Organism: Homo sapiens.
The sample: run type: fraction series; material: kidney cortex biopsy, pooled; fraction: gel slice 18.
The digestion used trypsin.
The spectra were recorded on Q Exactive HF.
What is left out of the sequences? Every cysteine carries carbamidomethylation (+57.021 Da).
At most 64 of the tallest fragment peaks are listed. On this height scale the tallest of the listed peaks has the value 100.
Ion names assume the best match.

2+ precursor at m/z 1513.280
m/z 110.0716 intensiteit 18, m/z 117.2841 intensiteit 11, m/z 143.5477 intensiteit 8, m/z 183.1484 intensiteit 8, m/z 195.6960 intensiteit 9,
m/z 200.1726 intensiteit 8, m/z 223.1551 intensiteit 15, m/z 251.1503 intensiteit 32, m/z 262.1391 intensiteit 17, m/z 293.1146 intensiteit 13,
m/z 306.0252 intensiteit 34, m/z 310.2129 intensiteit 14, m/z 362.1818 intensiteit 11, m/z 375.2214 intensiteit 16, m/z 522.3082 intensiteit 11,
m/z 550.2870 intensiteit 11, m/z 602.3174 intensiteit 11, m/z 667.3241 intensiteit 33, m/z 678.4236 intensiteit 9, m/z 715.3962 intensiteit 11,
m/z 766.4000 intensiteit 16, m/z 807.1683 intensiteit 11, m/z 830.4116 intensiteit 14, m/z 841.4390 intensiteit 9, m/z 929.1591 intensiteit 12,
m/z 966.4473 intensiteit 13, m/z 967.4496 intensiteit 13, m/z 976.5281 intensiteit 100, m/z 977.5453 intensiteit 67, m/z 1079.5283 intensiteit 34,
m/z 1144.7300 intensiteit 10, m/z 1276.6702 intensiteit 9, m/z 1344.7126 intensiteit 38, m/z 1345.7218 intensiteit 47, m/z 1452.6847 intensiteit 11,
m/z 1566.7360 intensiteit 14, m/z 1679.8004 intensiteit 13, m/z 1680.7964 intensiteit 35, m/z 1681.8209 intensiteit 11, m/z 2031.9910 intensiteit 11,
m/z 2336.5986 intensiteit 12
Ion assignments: y2 +DK at 262.1391 | y3 +L at 375.2214 | y5 +YE at 667.3241 | y6 +V at 766.4000 | y8 +PI at 976.5281 | b15 at 1681.8209 | b19-H2O at 2031.9910 | internal PIV at 310.2129 | internal PIVYE at 602.3174 | internal PIVYEL at 715.3962 | imm H at 110.0716
Best candidate: HVEGLSEEAIM[Oxidation]ELNLPTGIPIVYELDK, weak
Neutral mass: 3024.545 Da